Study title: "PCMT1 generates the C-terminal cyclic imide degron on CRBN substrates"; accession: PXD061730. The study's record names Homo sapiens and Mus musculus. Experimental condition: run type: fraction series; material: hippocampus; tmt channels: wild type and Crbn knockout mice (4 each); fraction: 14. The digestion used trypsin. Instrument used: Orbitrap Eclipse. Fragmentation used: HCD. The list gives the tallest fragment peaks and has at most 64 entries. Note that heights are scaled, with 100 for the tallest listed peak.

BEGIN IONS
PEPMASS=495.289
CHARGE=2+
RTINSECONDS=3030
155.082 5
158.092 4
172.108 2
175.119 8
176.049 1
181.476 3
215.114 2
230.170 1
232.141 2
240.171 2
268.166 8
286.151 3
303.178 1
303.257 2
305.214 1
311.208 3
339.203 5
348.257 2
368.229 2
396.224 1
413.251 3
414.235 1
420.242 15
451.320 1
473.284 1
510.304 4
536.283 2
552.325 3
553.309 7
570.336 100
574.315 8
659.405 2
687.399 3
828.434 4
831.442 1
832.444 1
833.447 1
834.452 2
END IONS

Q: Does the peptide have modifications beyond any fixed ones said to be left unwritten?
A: Yes. Modification list: a TMTpro tag on the N-terminus.

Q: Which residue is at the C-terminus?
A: R, arginine.

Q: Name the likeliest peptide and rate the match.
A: (tmtpro)-DPGLAGR
Posterior probability: 99%

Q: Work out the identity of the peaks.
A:
155.082: internal PG
158.092: y(1)-NH3
175.119: y(1)
215.114: y(2)-NH3
232.141: y(2)
268.166: internal PGL
286.151: y(3)-NH3
303.178: y(3)
305.214: intact tag
339.203: internal PGLA
396.224: internal PGLAG
420.242: b(1)
473.284: y(5)
553.309: y(6)-NH3
570.336: y(6)
574.315: b(3)
659.405: a(4)
687.399: b(4)

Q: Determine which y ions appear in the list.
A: y1, y2, y3, y5 and y6.